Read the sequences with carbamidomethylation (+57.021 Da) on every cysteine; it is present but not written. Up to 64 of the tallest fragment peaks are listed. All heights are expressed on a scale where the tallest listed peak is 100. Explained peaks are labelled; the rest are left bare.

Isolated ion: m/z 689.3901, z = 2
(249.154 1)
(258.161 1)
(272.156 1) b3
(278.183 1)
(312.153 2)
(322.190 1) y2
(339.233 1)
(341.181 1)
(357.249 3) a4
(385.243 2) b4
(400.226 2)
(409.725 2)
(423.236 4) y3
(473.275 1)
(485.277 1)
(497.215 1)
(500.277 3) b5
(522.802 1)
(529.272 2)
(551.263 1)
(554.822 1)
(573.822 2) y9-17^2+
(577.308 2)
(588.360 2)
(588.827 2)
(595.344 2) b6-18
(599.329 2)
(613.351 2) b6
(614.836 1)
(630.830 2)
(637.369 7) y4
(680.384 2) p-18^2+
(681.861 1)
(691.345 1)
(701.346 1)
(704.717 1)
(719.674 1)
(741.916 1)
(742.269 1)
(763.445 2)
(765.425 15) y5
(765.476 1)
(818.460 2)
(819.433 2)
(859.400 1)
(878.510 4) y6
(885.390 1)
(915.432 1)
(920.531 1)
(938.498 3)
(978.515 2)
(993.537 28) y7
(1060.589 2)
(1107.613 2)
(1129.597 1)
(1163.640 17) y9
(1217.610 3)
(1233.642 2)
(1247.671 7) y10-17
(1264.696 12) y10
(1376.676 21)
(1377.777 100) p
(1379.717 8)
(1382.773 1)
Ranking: {"ITGLDLQK(hib)TFR": 0.90}
Mods: hydroxyisobutyrylation on K8
Elemental formula: C62H104N16O19
Cleavages seen: 9 of 10
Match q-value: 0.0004
Protein match: Small ribosomal subunit protein mS22 (Mrps22, Q9CXW2)
Protein's organism: Mus musculus
Measured neutral mass: 1376.766 Da
Residues the ladder does not order: F10-R11

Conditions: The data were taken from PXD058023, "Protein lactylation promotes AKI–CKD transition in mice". The biological source of the sample is Mus musculus. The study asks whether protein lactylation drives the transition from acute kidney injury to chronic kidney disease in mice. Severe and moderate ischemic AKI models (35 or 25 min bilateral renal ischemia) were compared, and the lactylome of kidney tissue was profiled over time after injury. Recorded for this sample: material: kidney. Proteins were cut into peptides with trypsin. The mass spectrometer was timsTOF Pro. Note that fragments of known charge are reported as if singly charged.